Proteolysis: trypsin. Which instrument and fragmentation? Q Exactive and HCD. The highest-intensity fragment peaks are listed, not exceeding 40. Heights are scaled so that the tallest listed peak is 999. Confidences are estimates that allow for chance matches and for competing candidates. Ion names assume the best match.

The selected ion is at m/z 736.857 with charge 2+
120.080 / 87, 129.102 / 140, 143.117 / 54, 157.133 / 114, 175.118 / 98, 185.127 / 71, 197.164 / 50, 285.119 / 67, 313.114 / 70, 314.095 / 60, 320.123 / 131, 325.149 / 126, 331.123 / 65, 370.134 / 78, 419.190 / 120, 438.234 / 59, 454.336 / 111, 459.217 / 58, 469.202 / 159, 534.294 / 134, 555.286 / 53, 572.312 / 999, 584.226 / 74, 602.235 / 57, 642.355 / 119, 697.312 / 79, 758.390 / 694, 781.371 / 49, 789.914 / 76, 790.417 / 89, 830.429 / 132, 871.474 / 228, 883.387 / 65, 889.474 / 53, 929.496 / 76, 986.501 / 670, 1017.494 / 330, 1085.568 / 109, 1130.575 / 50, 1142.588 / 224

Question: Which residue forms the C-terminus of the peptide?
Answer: That is arginine (R).

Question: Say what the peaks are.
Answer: 175.118 y1 | 572.312 y5 | 758.390 y6 | 871.474 y7 | 986.501 y8 | 1085.568 y9 | 1142.588 y10 | 331.123 b4 | 602.235 b7 | 555.286 y5-NH3 | 313.114 b4-H2O | 370.134 b5-H2O | 469.202 b6-H2O | 584.226 b7-H2O | 697.312 b8-H2O | 883.387 b9-H2O

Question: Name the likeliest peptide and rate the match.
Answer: GDGTGVDIWPATQR (confident, 99%)